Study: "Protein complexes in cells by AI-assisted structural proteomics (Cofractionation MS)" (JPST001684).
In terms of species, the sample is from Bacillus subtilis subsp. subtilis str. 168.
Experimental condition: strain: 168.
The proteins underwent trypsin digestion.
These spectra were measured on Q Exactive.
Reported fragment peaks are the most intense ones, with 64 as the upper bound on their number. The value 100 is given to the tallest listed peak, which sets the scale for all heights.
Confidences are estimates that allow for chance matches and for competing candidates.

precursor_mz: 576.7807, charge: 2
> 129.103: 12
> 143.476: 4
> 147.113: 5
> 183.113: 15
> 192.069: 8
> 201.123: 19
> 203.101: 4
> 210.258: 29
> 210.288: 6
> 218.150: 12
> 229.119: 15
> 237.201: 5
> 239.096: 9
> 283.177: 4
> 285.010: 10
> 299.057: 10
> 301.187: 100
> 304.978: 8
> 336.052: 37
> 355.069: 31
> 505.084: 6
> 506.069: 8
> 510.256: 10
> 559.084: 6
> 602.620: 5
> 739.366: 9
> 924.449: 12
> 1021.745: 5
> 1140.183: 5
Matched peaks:
129.103 y1-H2O
147.113 y1
201.123 a2
218.150 y2
229.119 b2
510.256 y4
739.366 y6
924.449 y8
Putative peptide: LDGQTQYEAK [99%]
Calculated monoisotopic mass: 1151.5459 Da; Mass error: +0.8 ppm; Share of listed intensity explained: 23%; Cleavages seen: 5 of 9; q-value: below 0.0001; Organism: Bacillus subtilis; Observed mass: 1151.547 Da